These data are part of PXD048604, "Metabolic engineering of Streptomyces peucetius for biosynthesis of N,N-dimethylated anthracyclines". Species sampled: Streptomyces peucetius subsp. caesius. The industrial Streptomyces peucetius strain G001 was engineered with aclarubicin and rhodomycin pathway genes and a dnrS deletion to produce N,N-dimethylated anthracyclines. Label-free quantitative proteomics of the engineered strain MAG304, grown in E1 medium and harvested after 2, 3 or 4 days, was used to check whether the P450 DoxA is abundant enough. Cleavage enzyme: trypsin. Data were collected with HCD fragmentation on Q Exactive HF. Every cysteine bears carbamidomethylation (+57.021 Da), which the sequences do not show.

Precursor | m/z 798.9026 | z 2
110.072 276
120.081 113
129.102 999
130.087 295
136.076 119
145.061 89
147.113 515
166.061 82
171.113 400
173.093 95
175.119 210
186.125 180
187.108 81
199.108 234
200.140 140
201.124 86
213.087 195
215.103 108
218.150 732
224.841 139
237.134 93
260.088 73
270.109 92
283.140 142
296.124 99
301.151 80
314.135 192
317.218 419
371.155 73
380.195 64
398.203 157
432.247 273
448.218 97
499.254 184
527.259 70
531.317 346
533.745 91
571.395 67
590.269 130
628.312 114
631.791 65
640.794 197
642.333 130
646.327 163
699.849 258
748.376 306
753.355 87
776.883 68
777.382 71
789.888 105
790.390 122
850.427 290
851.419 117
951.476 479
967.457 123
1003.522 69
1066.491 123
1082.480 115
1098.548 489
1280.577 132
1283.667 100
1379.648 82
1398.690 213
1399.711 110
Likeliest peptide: TPDGKFTGFDVDVAK (very strong)
Molecular formula: C72H109N17O24; Calculated monoisotopic mass: 1595.7831 Da; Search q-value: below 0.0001; Neutral mass: 1595.791 Da
Explained peaks: 120.081 -> immonium F; 129.102 -> y1-H2O; 130.087 -> y1-NH3; 147.113 -> y1; 171.113 -> a2; 186.125 -> int. GK; 187.108 -> int. DV-CO; 199.108 -> b2; 200.140 -> y2-H2O; 201.124 -> y2-NH3; 213.087 -> int. PD; 215.103 -> int. DV; 218.150 -> y2; 270.109 -> int. PDG; 296.124 -> b3-H2O; 301.151 -> int. DGK; 314.135 -> b3; 317.218 -> y3; 371.155 -> b4; 398.203 -> int. PDGK; 432.247 -> y4; 448.218 -> int. DGKF; 499.254 -> b5; 531.317 -> y5; 533.745 -> b10^2; 628.312 -> b6-H2O; 631.791 -> b12-H2O^2; 640.794 -> b12^2; 642.333 -> y12^2; 699.849 -> y13^2; 748.376 -> y14^2; 789.888 -> precursor-H2O^2; 790.390 -> precursor-NH3^2; 850.427 -> y8; 951.476 -> y9; 1066.491 -> b10; 1098.548 -> y10; 1280.577 -> b12; 1283.667 -> y12; 1379.648 -> b13; 1398.690 -> y13